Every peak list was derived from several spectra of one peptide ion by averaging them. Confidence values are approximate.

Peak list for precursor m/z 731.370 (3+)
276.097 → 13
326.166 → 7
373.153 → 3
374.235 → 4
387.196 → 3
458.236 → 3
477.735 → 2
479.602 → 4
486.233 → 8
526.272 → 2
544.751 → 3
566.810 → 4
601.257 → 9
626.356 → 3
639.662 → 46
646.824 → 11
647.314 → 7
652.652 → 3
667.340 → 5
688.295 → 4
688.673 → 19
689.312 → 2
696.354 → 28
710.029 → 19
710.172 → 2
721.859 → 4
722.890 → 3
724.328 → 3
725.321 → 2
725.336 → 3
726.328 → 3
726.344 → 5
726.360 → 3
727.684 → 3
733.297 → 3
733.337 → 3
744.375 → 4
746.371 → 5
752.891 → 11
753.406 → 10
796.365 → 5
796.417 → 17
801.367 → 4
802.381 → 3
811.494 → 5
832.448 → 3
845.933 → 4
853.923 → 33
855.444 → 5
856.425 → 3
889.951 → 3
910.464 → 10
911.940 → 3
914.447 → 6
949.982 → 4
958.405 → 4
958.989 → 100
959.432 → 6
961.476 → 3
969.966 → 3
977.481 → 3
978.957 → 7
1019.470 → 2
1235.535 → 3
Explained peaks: 566.810 (y10^2), 646.824 (y11^2 +C(cam)), 696.354 (y12^2 +V), 752.891 (y13^2 +L), 796.417 (y14^2 +S), 853.923 (y15^2 +D), 910.464 (y16^2 +L), 958.989 (y17^2 +P), 639.662 (y17^3), 688.673 (y18^3 +M(ox)), 276.097 (b3 +AGM(ox)), 373.153 (b4 +P), 486.233 (b5 +L), 601.257 (b6 +D), 688.295 (b7 +S), 801.367 (b8 +L), 746.371 (y6-17), 744.375 (y13-17^2), 949.982 (y17-18^2), 914.447 (b17-18^2), 458.236 (a5), 710.029 (p-64^3), 326.166 (int PLD), 526.272 (int PLDSL), 753.406 (y13^2 isotope), 802.381 (b8 isotope)
Putative peptide: AGM(ox)PLDSLVC(cam)NAAIYRPTAR, probable
Mods: oxidation on M3 and carbamidomethylation on C10; Calculated monoisotopic mass: 2191.0878 Da; Intensity explained: 74%; Residues whose order the peaks leave open: A1-G2, N11-R20

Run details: Source species: Zea mays. MS/MS fragmentation: CID.